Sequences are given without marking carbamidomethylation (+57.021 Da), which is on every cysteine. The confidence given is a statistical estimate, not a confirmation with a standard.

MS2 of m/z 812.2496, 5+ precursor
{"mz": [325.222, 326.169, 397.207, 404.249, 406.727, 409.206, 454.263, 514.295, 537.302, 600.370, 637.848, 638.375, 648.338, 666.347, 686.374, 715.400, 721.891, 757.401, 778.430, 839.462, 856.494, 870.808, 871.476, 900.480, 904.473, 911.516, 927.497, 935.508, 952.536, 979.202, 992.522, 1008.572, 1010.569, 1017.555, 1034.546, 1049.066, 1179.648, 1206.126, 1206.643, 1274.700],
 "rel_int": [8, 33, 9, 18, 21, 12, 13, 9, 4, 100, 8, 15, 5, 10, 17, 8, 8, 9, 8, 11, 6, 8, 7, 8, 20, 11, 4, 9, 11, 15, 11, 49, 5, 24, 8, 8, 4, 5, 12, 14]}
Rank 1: KISELDAFLKEPALNEANLSNLKAPLDIPVPDPVKEK at M+1
Probability correct: 0.85
Runners-up: anything else (prob. 0.15)
Mods: none; Formula: C184H303N45O57; From protein: Proteasome activator complex subunit 1 (PSME1, Q06323); Protein positions: 36-72; Protein's organism: Homo sapiens
Peak assignments:
600.370 y5
1008.572 y9
326.169 int(PLD)
1017.555 b9
406.727 y7^2
904.473 b8
404.249 y3
686.374 b6
979.202 b27^3
1274.700 b11
454.263 int(PVKE)
409.206 int(PVPD)
992.522 b18^2
911.516 y8
666.347 int(PDPVKE)
757.401 b7
397.207 int(APLD)
935.508 b17^2
325.222 int(PVK)
778.430 b14^2
715.400 y6
1049.066 b19^2
721.891 b13^2
637.848 b11^2
870.808 b24^3
1206.126 b22^2
537.302 int(PDPVK)

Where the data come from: The sample was taken from Homo sapiens. The sample was digested using trypsin. Acquired with HCD fragmentation.